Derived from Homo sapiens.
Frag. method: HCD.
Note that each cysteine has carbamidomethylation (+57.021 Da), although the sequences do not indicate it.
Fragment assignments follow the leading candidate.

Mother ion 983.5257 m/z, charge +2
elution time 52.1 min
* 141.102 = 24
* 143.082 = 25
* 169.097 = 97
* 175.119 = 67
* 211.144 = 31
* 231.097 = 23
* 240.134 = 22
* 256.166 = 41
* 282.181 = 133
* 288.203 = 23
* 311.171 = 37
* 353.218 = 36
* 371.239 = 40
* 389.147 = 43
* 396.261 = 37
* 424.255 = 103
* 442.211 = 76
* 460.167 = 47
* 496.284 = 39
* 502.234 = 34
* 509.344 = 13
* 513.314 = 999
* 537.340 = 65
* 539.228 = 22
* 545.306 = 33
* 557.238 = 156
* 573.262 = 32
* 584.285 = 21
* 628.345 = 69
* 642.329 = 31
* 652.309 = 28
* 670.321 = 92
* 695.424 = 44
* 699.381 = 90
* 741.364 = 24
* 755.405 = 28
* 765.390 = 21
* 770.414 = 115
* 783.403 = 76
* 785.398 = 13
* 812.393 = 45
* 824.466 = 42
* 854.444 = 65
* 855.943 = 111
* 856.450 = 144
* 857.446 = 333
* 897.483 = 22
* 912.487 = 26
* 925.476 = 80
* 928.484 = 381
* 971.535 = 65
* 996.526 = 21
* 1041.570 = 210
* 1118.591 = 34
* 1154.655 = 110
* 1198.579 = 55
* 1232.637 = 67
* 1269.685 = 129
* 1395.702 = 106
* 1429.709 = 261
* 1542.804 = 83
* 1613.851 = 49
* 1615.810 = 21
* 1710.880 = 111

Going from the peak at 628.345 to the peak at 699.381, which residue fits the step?
It works out to 71.036, which fits alanine (A) (residue mass 71.037).

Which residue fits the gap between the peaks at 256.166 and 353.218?
Observed 97.052, residue mass 97.053, matched to proline (P).

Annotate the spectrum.
175.12 -> y1; 288.20 -> y2; 513.31 -> y4; 628.35 -> y5; 699.38 -> y6; 770.41 -> y7; 857.45 -> y8; 928.48 -> y9; 1041.57 -> y10; 1154.66 -> y11; 1269.69 -> y12; 1429.71 -> y13; 1542.80 -> y14; 1613.85 -> y15; 1710.88 -> y16; 855.94 -> y16^2; 912.49 -> y17^2; 143.08 -> b2; 256.17 -> b3; 353.22 -> b4; 424.26 -> b5; 537.34 -> b6; 812.39 -> b8; 925.48 -> b9; 496.28 -> y4-NH3; 396.26 -> a5; 509.34 -> a6; 897.48 -> a9; 141.10 -> internal PA-CO; 169.10 -> internal PA; 211.14 -> internal LP; 282.18 -> internal ALP; 389.15 -> internal LCD; 442.21 -> internal PALC; 502.23 -> internal LCDL; 557.24 -> internal PALCD; 670.32 -> internal PALCDL; 856.45 -> y16^2 isotope

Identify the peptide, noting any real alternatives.
AALPALCDLLASAADPQIR
ID confidence: 99%

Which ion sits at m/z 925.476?
That's b9 at m/z 925.476, in other words the first 9 residues (AALPALCDL), charge 1+.

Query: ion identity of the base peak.
The ion y4 gives the peak at m/z 513.314; it corresponds to the last 4 residues (PQIR), charge 1+.

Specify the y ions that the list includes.
y1, y2, y4, y5, y6, y7, y8, y9, y10, y11, y12, y13, y14, y15, y16 and y17.

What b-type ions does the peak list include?
b2, b3, b4, b5, b6, b8 and b9.